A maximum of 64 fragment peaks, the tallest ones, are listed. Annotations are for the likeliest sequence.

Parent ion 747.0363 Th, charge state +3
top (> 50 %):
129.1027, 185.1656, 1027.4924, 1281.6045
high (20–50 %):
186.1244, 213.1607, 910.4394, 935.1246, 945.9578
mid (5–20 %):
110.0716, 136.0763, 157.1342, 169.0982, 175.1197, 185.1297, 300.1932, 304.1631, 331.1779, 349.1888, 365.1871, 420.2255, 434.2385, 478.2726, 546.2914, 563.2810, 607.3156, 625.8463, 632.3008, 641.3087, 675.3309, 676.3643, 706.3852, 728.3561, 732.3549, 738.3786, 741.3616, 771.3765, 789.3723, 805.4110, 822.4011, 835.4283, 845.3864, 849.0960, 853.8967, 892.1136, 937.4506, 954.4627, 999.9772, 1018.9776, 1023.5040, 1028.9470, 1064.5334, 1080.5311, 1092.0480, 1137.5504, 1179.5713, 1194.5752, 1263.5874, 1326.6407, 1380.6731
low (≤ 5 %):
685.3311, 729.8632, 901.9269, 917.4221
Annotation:
175.1197 → y1 +R
304.1631 → y2 +E
546.2914 → y4 +LE
675.3309 → y5 +E
822.4011 → y6 +F
1064.5334 → y8 +KN
1179.5713 → y9 +D
1326.6407 → y10 +F
732.3549 → y11 2+ +H
789.3723 → y12 2+ +N
853.8967 → y13 2+ +E
910.4394 → y14 2+ +I
945.9578 → y15 2+ +A
1027.4924 → y16 2+ +Y
685.3311 → y16 3+
186.1244 → b2 +GK
349.1888 → b3 +Y
420.2255 → b4 +A
845.3864 → y13-NH3 2+
901.9269 → y14-NH3 2+
937.4506 → y15-NH3 2+
1018.9776 → y16-NH3 2+
169.0982 → b2-NH3
331.1779 → b3-H2O
741.3616 → precursor-NH3 3+
110.0716 → imm H
136.0763 → imm Y
Likeliest peptide: GKYAIENHFDKNFELEER
Match confidence: confident, 99%
Elemental formula: C100H147N27O32
Monoisotopic mass: 2238.0705 Da
Mass error: +7.4 ppm
Intensity explained: 40%
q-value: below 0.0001
Further peaks fit a co-eluting peptide: IVSGGGSTEVELSMK/2 at m/z 747.38, with b2 213.1607, b3 300.1932, y3 365.1871, y4 478.2726, y5 607.3156, y6 706.3852, y7 835.4283, y9 1023.5040, y10 1080.5311, y11 1137.5504, y12 1194.5752, y13 1281.6045, y14 1380.6731

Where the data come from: Species in the dataset: Nitratidesulfovibrio vulgaris str. Hildenborough and Methanococcus maripaludis S2. Sample details: material: whole cells; medium: CCMA medium, anaerobic, 37 °C; time: stationary phase. Peptides were produced with trypsin as the protease. Setup: Orbitrap Exploris 480, HCD.